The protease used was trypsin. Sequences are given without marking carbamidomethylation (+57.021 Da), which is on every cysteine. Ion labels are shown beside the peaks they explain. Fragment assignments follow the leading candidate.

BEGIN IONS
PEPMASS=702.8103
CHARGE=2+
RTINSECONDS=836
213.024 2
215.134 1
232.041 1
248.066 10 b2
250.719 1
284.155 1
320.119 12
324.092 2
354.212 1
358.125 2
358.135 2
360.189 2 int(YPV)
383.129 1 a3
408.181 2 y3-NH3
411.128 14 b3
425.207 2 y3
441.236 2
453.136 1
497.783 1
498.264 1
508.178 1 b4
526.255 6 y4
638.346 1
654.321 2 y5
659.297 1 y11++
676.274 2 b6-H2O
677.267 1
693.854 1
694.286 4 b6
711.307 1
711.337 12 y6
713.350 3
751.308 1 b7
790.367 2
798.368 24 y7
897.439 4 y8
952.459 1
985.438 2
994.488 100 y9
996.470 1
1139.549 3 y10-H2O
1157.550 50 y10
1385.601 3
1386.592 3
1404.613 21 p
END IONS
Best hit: SCYPVSGQTYSR (confidence 0.99)
Modifications: only the fixed ones; Calculated mass: 1403.6140 Da; Error: -5.6 ppm; Share of listed intensity explained: 83%; Observed mass: 1403.606 Da